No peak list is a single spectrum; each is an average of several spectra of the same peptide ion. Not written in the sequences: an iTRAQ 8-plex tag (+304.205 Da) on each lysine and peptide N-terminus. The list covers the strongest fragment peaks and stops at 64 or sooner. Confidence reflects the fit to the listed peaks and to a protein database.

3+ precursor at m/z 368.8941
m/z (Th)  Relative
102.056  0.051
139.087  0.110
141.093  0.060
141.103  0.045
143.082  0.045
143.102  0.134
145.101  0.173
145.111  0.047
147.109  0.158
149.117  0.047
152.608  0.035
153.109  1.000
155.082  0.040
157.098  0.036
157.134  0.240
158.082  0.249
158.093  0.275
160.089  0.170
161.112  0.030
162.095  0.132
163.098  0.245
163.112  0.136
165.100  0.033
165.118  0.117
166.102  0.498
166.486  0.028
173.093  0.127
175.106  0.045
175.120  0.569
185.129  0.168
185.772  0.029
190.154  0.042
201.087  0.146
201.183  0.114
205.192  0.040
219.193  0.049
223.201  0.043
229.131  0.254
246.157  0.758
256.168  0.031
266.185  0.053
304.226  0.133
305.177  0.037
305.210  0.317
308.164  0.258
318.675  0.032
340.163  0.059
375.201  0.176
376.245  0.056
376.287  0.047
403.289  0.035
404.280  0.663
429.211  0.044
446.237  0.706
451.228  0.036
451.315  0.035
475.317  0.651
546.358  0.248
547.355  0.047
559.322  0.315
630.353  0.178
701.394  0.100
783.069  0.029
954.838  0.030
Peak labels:
102.056  imm. E
143.082  internal AA
157.134  internal AL-CO
158.093  y1-NH3
173.093  internal AE-CO
175.120  y1
185.129  internal AL
201.087  internal AE
229.131  y2-NH3
246.157  y2
256.168  internal AAL
305.210  tag ion
375.201  y3
376.287  a1
404.280  b1
429.211  y4-NH3
446.237  y4
475.317  b2
546.358  b3
547.355  b3 iso1
559.322  y5
630.353  y6
701.394  y7
Top candidate: VAALAEAR (confidence 99%)
Mods: only the fixed ones | Molecular formula: C41[13C]7H85N14[15N]O14 | Calculated monoisotopic mass: 1103.6606 Da | Order taken from the database: none

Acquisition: The sample comes from Escherichia coli. MS/MS fragmentation: HCD.